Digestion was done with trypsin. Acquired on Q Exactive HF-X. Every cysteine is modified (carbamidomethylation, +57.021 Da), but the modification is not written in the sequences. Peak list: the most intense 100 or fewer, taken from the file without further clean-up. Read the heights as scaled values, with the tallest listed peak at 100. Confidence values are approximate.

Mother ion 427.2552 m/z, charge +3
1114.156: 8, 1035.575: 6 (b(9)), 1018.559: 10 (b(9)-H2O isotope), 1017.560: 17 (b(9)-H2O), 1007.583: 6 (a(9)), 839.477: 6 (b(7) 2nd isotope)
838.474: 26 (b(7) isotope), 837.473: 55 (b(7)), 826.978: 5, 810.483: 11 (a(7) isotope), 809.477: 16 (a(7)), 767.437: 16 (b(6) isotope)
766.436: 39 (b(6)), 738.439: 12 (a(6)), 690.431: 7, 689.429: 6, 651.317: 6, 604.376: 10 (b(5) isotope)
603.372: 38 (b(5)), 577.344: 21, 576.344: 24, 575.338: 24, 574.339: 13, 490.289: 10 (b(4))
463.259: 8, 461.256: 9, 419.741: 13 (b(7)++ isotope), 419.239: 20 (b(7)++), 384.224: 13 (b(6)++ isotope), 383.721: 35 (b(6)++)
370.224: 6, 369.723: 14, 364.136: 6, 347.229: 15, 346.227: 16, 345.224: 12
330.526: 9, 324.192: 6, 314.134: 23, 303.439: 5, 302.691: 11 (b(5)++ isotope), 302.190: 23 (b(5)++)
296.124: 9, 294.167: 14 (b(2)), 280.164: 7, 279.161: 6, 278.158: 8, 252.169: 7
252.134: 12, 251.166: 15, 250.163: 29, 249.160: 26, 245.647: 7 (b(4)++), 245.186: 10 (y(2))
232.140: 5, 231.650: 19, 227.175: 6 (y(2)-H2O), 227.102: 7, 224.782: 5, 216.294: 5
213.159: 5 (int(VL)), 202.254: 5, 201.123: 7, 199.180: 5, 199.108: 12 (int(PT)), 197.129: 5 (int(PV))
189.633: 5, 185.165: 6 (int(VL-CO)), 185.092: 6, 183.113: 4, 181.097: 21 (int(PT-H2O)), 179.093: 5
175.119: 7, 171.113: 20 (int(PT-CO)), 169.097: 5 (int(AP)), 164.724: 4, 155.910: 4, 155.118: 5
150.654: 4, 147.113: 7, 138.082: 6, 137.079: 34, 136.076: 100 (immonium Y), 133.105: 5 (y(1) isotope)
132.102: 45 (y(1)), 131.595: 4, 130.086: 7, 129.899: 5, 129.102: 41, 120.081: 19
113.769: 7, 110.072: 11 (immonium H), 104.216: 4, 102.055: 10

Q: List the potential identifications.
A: RHPVLYAPTIL
Estimated probability: 99%
Other possibilities: none

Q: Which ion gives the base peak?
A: The ion immonium Y gives the peak at m/z 136.076; it corresponds to the immonium ion of tyrosine.

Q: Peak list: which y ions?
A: y1 and y2.

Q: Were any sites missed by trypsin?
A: The number of missed sites is 1: after R1.